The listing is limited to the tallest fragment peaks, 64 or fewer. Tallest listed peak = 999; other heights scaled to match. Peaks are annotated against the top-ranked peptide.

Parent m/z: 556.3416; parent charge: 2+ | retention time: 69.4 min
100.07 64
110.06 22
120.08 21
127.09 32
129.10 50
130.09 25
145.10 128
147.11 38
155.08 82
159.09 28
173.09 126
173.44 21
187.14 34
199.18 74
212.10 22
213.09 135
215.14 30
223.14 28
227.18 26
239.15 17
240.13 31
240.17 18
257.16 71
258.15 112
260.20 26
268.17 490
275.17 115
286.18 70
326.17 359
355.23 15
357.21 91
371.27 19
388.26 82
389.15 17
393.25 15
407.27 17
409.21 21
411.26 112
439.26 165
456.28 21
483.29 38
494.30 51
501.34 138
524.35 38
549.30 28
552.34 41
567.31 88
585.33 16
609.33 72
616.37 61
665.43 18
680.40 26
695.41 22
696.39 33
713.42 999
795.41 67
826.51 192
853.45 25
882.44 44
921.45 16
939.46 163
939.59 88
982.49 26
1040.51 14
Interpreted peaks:
y1-H2O: 129.10
y1-NH3: 130.09
a2: 145.10
y1: 147.11
b2-H2O: 155.08
b2: 173.09
internal TL-CO: 187.14
internal LL-CO: 199.18
internal PD: 213.09
internal TL: 215.14
internal LL: 227.18
y2-H2O: 257.16
y2-NH3: 258.15
b3-H2O: 268.17
y2: 275.17
b3: 286.18
internal LPD: 326.17
internal LIQ: 355.23
y6^2: 357.21
y3: 388.26
internal LLPD: 439.26
y4: 501.34
internal PDLIQ: 567.31
y5: 616.37
y6-H2O: 695.41
y6-NH3: 696.39
y6: 713.42
y7: 826.51
y8: 939.59
Top candidate: ATLLPDLIQK
ID confidence: secure, 99%
Modifications: none; Molecular formula: C51H90N12O15; Theoretical neutral mass: 1110.6649 Da; Precursor error: +3.4 ppm; Intensity explained: 76%; Species: Homo sapiens; Residues whose order the peaks leave open: A1-T2
Another precursor seems to contribute: ATGSWDSFLK (2+, m/z 556.28): y2 260.20, y3 407.27, y4 494.30, y5 609.33, y6 795.41, y7 882.44, y8 939.46, y9 1040.51

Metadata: The biological material was derived from Homo sapiens. Was there a digestion step? No, the peptides were measured without protease treatment. MS/MS acquired on Orbitrap Fusion.